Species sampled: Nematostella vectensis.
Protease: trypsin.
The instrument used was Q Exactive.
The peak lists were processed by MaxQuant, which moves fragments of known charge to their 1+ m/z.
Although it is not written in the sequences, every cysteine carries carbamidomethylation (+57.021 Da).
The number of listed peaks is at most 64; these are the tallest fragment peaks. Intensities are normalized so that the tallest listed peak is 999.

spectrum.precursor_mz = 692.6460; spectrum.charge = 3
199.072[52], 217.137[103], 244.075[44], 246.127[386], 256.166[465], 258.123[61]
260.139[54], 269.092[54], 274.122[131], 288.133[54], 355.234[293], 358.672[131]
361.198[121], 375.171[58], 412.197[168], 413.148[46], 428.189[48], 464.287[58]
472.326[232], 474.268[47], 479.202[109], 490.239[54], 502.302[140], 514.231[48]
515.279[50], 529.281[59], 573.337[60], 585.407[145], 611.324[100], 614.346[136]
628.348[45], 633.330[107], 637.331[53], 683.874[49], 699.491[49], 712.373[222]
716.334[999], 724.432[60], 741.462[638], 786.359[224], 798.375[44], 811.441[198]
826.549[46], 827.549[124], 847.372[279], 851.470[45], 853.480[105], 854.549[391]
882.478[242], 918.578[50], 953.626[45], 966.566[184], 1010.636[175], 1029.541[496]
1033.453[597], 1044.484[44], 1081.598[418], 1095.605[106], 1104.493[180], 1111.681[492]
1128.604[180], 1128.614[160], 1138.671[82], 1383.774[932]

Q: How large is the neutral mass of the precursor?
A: Neutral mass = 3 × (m/z − 1.00728) = 2074.916 Da.

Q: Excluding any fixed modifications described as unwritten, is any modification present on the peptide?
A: None to report.

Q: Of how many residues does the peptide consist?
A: Its length is 15 residues.

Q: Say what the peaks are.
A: y2 +WR = 361.198 | y3 +E = 490.239 | y5 +PE = 716.334 | y5++ = 358.672 | y6 +M = 847.372 | y7 +W = 1033.453 | y8 +A = 1104.493 | b3 +CTL = 375.171 | b6 +PWQ = 786.359 | b2-H2O = 244.075 | internal PWQ = 412.197

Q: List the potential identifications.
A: {"CTLPWQWAWMPEEWR": "very strong"}

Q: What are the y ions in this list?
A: y2, y3, y5, y6, y7 and y8.